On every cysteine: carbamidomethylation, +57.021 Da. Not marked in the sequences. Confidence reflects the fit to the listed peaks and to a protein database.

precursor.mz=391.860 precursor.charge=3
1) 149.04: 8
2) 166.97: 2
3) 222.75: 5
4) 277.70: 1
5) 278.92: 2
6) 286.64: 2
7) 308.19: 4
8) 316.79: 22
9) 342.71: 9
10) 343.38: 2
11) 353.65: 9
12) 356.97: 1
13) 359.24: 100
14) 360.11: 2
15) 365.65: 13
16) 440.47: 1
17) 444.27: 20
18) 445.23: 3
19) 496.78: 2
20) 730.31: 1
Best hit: T[Phospho]LHGLQPAEK (confidence 0.98)
PTMs: phosphorylation on T1 | Share of listed intensity explained: 80% | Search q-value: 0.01 | Order not shown by the fragments: T1-G4, L5-Q6, P7-K10
What each peak is:
1) 149.04: 8 "none"
2) 166.97: 2 "none"
3) 222.75: 5 "y4++"
4) 277.70: 1 "none"
5) 278.92: 2 "none"
6) 286.64: 2 "none"
7) 308.19: 4 "none"
8) 316.79: 22 "b6-H3PO4++"
9) 342.71: 9 "none"
10) 343.38: 2 "y6++"
11) 353.65: 9 "none"
12) 356.97: 1 "none"
13) 359.24: 100 "precursor-H3PO4+++"
14) 360.11: 2 "none"
15) 365.65: 13 "b6++ or b7-H3PO4++"
16) 440.47: 1 "none"
17) 444.27: 20 "y4"
18) 445.23: 3 "y4 M+1"
19) 496.78: 2 "none"
20) 730.31: 1 "b6"

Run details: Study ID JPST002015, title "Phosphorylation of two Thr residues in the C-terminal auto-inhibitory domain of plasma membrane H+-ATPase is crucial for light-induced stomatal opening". Biological source: Arabidopsis thaliana. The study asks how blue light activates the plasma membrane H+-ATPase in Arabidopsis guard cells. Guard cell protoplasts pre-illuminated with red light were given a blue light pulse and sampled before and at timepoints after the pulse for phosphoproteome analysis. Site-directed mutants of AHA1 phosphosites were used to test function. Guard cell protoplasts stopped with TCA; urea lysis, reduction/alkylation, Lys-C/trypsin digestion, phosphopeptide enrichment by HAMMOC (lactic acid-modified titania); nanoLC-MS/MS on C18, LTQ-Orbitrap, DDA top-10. Experimental condition: material: guard cell protoplasts; extract: phosphopeptides (HAMMOC enrichment). Cleaved with trypsin. Instrument | LTQ Orbitrap. Low-resolution MS/MS; allow 0.5 m/z on fragment masses.